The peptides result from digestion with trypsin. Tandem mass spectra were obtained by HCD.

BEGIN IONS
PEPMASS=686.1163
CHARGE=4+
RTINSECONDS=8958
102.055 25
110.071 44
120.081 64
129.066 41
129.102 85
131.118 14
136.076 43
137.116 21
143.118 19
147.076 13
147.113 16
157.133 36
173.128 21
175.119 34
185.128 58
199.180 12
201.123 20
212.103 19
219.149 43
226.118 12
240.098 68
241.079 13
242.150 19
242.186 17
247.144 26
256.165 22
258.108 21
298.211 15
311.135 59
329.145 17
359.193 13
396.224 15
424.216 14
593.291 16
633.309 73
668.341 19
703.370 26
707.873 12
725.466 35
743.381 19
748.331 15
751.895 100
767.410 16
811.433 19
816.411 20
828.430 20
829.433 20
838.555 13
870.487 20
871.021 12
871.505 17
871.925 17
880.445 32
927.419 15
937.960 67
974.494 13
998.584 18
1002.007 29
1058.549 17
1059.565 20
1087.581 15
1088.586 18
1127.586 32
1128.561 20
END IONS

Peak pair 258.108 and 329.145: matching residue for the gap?
It works out to 71.037, which fits alanine (A) (residue mass 71.037).

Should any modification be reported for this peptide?
No, there is none to report.

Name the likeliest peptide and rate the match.
1. EQAIALLKDQEPGAFIIRDSHSFR (0.99)

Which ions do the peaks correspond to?
a1 102.055, Imm-H 110.071, Imm-F 120.081, int GA 129.066, int AI-CO 157.133, y1 175.119, int AI 185.128, int PGA 226.118, b2-H2O 240.098, b2-NH3 241.079, int LK 242.186, int AIA 256.165, b2 258.108, int IAL 298.211, b3-H2O 311.135, b3 329.145, b4-H2O 424.216, y5 633.309, y17³⁺ 668.341, y12²⁺ 703.370, y13-NH3²⁺ 743.381, y6 748.331, y13²⁺ 751.895, y20³⁺ 767.410, y14²⁺ 816.411, y15-NH3²⁺ 871.925, y15²⁺ 880.445, y16²⁺ 937.960, y17²⁺ 1002.007, y18²⁺ 1058.549

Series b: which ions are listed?
b2 and b3.

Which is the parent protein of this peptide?
Tensin-1 (TNS1, Q9HBL0), residues 1575 to 1598.

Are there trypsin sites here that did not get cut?
The enzyme failed to cut after K8 and R18, giving a count of 2.

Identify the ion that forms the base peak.
You are looking at y13²⁺ at m/z 751.895, which corresponds to the last 13 residues (PGAFIIRDSHSFR), charge 2+.